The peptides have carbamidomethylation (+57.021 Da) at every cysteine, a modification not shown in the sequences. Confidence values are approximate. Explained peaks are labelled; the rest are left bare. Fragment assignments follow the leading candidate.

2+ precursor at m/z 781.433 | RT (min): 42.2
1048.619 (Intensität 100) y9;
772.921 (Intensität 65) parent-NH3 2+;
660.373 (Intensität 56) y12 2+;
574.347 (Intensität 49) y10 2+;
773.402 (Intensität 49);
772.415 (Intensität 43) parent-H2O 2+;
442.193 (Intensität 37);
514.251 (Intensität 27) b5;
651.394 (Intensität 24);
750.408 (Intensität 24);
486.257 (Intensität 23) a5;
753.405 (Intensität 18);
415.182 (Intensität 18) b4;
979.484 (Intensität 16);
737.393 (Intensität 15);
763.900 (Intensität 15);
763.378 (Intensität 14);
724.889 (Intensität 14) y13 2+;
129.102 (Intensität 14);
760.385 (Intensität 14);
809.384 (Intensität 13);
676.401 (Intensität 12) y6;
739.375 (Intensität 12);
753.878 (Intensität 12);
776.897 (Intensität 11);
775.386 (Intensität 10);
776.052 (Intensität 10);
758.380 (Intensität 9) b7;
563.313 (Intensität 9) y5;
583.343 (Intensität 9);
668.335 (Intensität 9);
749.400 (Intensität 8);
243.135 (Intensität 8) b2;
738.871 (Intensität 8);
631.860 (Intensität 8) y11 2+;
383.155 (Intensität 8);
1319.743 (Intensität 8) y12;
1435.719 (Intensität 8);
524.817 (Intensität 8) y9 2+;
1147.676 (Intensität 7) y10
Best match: LEGDVPFKILTSSR
Reliability: 99%
Mods: none
Calculated monoisotopic mass: 1560.8512 Da
Intensity explained: 57%
Cleavages seen: 8 of 13

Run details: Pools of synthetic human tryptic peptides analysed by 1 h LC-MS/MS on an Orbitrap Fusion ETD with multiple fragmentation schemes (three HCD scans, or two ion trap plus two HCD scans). The sample: run type: standard. Which fragmentation method? HCD. Source: synthetic peptides.